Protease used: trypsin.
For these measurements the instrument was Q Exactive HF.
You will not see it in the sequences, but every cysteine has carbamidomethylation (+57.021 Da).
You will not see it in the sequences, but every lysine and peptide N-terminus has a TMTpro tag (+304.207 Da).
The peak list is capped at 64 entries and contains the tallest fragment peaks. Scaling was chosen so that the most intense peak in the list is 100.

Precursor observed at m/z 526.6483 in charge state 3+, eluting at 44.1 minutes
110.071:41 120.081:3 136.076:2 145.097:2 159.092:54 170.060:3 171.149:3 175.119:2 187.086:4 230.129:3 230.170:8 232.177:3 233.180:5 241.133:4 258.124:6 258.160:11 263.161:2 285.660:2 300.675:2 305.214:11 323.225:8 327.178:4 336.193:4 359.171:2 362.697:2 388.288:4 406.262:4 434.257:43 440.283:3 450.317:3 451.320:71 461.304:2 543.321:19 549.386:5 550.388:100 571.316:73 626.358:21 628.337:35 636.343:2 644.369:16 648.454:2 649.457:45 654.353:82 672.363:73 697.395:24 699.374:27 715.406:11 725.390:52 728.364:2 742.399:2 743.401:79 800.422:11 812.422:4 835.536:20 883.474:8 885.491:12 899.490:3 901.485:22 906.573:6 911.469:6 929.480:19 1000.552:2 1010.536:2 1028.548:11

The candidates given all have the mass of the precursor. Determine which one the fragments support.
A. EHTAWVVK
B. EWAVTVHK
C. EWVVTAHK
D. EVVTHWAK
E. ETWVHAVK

The answer is EHTAWVVK, option A. Matched fragment ions of the b and y series: 11 for A, 2 for B, 2 for C, 2 for D and 4 for E.

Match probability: 99%
Ion assignments:
  110.071 H immonium
  159.092 W immonium
  230.129 int AW-CO
  258.124 int AW
  305.214 cleaved tag
  359.171 int TAW
  406.262 a1
  434.257 b1
  451.320 y1
  543.321 a2
  550.388 y2
  571.316 b2
  644.369 a3
  649.457 y3
  654.353 b3-H2O
  672.363 b3
  715.406 a4
  725.390 b4-H2O
  743.401 b4
  835.536 y4
  901.485 a5
  906.573 y5
  911.469 b5-H2O
  929.480 b5
  1000.552 a6
  1010.536 b6-H2O
  1028.548 b6